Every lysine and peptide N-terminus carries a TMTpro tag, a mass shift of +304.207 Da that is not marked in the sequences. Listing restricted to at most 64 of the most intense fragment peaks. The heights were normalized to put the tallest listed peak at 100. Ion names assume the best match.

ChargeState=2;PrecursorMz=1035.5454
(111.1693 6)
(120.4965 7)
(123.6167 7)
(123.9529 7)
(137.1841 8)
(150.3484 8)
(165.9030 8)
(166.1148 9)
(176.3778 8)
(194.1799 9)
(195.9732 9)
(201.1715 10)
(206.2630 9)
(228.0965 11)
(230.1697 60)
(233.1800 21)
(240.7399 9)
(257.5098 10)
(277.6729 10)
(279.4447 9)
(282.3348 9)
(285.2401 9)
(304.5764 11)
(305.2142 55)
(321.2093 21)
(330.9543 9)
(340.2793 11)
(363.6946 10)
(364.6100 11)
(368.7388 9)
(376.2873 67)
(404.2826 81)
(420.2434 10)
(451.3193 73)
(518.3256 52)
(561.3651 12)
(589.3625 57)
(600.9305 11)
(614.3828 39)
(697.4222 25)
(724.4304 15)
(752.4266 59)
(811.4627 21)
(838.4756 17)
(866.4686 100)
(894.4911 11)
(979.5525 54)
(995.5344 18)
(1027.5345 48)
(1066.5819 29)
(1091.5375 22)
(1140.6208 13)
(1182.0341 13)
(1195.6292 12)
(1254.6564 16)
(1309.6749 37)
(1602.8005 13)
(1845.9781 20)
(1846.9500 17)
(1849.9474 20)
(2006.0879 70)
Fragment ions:
451.3193	y1
614.3828	y2
1091.5375	y6
404.2826	b1
518.3256	b2
589.3625	b3
752.4266	b4
866.4686	b5
979.5525	b6
1066.5819	b7
1195.6292	b8
1309.6749	b9
697.4222	y3-CH4SO
811.4627	y4-CH4SO
1027.5345	y6-CH4SO
1140.6208	y7-CH4SO
1254.6564	y8-CH4SO
1602.8005	y11-CH4SO
376.2873	a1
561.3651	a3
724.4304	a4
838.4756	a5
305.2142	intact tag
Sequence: VNAYNISENM(ox)YK
Certainty: high, 99%
Mods: oxidation on M10 | Calculated monoisotopic mass: 2069.0749 Da | Backbone bonds with an ion: 11 of 11 | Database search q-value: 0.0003 | Source protein: Nebulin (Neb, A0A571BF58) | Residues: 1037-1048 | Protein's organism: Mus musculus

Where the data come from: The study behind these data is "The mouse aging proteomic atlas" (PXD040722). Species sampled: Mus musculus. Experimental condition: strain: C57BL/6J; genotype: wild type; mixed in run: ages 6, 15, 24 and 30 months. Proteolytic enzyme: trypsin. Spectrometer: Orbitrap Fusion Lumos.